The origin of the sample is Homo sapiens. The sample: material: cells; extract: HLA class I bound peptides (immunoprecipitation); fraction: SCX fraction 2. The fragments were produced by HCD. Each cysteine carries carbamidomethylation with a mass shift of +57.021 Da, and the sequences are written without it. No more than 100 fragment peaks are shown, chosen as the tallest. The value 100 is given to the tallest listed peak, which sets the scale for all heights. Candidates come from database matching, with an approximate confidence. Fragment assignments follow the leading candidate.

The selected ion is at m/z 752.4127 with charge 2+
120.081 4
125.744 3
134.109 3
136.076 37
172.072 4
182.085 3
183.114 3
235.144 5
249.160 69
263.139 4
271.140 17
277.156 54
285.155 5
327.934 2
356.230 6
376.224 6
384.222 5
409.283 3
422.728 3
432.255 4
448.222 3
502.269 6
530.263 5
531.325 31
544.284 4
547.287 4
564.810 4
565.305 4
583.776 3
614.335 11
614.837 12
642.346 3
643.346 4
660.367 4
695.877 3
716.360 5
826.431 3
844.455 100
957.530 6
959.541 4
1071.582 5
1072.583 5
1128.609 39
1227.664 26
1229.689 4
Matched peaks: y3 +REK 432.26; y4 +V 531.33; y7 +PTD 844.46; y7++ 422.73; y8 +L 957.53; y9 +N 1071.58; y10 +G 1128.61; y10++ 564.81; y11 +V 1227.66; y11++ 614.34; y12++ +Y 695.88; b2 +IY 277.16; b3 +V 376.22; b5 +GN 547.29; b6 +L 660.37; b10 1072.58; b11++ +R 614.84; y7-H2O 826.43; b5-NH3 530.26; b6-NH3 643.35; a2 249.16; int(GN) 172.07; int(YV-CO) 235.14; int(YV) 263.14; int(VGN) 271.14; int(GNL) 285.16; int(VGNL) 384.22; immonium Y 136.08
Match: IYVGNLPTDVREK
Certainty: confident
Close rivals: none
Modifications: none
Formula: C67H110N18O21
Calculated monoisotopic mass: 1502.8093 Da
Precursor mass error: +1.0 ppm
From protein: Serine/arginine-rich splicing factor 9 (SRSF9, Q13242)
Taxon: Homo sapiens